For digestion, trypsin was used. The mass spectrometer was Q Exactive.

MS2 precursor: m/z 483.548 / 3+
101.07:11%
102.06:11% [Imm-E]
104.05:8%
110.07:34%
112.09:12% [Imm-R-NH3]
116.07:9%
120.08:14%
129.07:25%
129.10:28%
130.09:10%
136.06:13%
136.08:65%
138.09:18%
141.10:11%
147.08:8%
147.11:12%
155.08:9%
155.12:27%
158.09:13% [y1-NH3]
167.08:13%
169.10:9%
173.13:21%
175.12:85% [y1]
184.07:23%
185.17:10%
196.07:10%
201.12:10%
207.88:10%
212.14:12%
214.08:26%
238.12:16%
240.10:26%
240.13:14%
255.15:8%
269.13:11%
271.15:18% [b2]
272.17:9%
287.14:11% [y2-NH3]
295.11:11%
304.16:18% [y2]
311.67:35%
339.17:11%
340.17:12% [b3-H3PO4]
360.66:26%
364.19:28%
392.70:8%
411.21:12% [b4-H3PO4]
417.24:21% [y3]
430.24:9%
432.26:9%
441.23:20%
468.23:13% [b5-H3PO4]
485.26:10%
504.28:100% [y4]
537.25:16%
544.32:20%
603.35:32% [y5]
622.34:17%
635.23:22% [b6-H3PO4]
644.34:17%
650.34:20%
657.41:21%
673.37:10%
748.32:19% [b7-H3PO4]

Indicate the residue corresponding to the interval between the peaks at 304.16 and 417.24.
The peaks are 113.08 apart, matching leucine or isoleucine (L/I) with residue mass 113.08.

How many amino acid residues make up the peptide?
Residues: 12.

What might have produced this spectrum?
RNS(ph)AGS(ph)IVSIER [very high]

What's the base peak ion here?
Identity of m/z 504.28: y4 - the last 4 residues (SIER), charge 1+.

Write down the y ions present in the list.
y1, y2, y3, y4 and y5.

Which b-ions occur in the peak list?
b2.

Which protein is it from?
Nucleoporin NUP188 (NCU00199, Q7RXM6), residues 458 to 469.